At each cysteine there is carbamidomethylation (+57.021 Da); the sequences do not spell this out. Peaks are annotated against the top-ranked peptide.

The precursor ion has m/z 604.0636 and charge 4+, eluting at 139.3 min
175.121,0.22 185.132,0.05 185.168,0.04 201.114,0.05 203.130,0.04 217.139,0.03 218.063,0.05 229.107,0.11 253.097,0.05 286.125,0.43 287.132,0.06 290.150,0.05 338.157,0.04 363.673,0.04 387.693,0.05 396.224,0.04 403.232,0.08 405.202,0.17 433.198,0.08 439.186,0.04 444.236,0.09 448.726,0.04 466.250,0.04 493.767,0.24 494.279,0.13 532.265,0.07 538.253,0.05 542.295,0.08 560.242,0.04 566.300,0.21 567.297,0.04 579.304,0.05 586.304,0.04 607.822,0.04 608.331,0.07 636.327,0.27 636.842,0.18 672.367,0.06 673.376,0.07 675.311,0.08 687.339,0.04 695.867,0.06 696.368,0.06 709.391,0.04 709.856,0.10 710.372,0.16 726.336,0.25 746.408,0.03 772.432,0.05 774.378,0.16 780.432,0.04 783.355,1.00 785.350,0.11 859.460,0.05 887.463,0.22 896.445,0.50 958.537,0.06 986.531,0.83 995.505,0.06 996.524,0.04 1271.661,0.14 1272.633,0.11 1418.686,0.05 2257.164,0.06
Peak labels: 175.121 y1+ | 290.150 y2+ | 403.232 y3+ | 566.300 y4+ | 726.336 y5+ | 363.673 y5++ | 783.355 y6+ | 896.445 y7+ | 448.726 y7++ | 995.505 y8+ | 253.097 b2+ | 439.186 b3+ | 538.253 b4+ | 675.311 b5+ | 338.157 b5++ | 774.378 b6+ | 387.693 b6++ | 887.463 b7+ | 444.236 b7++ | 986.531 b8+ | 493.767 b8++ | 542.295 b9++ | 607.822 b10++ | 1271.661 b11+ | 636.327 b11++ | 1418.686 b12+ | 709.856 b12++ | 958.537 a8+ | 218.063 internal-GC | 286.125 internal-PMG | 433.198 internal-PMGF | 532.265 internal-PMGFV
Candidate: DHWVHVLVPMGFVIGCYLDR, 0.99
Modified residues: only the fixed ones; Calculated monoisotopic mass: 2412.1871 Da; Precursor mass error: +15.8 ppm; Explained intensity: 72%; Bond coverage: 18 of 19; From protein: NADH dehydrogenase [ubiquinone] 1 beta subcomplex subunit 1 (NDUFB1, O75438); Position in protein: 10-29; Precursor neutral mass: 2412.225 Da

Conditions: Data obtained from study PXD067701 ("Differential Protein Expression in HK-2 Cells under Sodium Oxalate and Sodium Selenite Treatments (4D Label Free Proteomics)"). The biological source of the sample is Homo sapiens. Experimental condition: strain: HK-2; material: cells; treatment: sodium oxalate. Enzymatic digestion was performed using trypsin. Acquisition: HCD on Q Exactive.